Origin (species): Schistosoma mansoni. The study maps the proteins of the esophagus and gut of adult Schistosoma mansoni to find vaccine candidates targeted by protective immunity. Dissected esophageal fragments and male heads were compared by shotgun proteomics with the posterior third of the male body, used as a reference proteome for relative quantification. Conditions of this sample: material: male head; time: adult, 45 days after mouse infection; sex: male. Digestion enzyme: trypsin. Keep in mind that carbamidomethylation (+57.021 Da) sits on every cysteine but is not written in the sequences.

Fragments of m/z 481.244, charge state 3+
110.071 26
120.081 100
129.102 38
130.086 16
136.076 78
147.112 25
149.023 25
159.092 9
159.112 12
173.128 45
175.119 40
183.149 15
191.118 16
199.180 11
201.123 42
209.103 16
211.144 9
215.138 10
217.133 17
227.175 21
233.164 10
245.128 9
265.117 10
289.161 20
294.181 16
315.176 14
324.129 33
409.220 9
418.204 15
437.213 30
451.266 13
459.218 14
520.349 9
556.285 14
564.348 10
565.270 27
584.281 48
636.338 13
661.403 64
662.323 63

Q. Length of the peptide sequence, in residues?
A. Length: 13 residues.

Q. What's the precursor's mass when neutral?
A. A neutral mass of 1440.710 Da follows from (m/z − 1.00728) × 3.

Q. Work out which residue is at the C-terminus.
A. Arginine [R].

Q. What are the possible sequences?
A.
* AHDIFPVPFEGGR: very strong

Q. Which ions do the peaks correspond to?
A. {"imm(H)": 110.071, "imm(F)": 120.081, "y1": 175.119, "b2": 209.103, "internal-FP-CO": 217.133, "internal-FP": 245.128, "y3": 289.161, "internal-PVP": 294.181, "b3": 324.129, "a4": 409.220, "y4": 418.204, "b4": 437.213, "a5": 556.285, "y5": 565.270, "b5": 584.281, "y6": 662.323}

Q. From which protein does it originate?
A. Putative mitochondrial import receptor subunit tom40 (G4VRE1), residues 42 to 54.

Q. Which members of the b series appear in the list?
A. b2, b3, b4 and b5.